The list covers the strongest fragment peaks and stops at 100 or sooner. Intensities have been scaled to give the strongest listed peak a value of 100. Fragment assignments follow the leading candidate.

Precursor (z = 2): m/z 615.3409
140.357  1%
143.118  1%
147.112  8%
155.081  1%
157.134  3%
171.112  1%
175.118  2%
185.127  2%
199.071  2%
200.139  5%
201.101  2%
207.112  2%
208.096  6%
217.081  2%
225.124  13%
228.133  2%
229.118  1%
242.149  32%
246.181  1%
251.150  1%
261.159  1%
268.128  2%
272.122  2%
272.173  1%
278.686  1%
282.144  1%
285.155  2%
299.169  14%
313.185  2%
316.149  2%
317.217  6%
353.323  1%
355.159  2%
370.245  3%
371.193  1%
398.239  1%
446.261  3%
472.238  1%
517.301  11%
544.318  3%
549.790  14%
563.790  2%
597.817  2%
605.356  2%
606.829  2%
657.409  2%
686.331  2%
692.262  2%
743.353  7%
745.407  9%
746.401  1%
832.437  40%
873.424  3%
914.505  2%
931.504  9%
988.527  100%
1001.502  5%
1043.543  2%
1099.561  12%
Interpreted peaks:
y1 +K: 147.11
y2 +V: 246.18
y3 +A: 317.22
y4 +E: 446.26
y5 +A: 517.30
y7 +EV: 745.41
y8 +S: 832.44
y9 +V: 931.50
y10 +G: 988.53
b2 +LQ: 242.15
b3 +G: 299.17
b4 +V: 398.24
y11-NH3: 1099.56
y11-H2O²⁺: 549.79
b2-NH3: 225.12
b3-NH3: 282.14
a4: 370.25
parent-NH3²⁺: 606.83
VA-CO internal: 143.12
VA internal: 171.11
SE-H2O internal: 199.07
SE internal: 217.08
EV internal: 229.12
AEA internal: 272.12
QGV internal: 285.16
VSE internal: 316.15
VAEA internal: 371.19
Proposed peptide: LQGVSEVAEAVK
Conf.: confident
Chemical formula: C53H92N14O19
Precursor error: +0.8 ppm
Bonds covered: 9 of 11
Observed mass: 1228.667 Da

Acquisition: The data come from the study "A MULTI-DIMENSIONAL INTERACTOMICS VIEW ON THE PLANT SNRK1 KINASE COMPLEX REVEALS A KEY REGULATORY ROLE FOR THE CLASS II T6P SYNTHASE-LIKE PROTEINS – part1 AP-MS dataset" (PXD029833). Organism of origin: Arabidopsis thaliana. Digested with trypsin.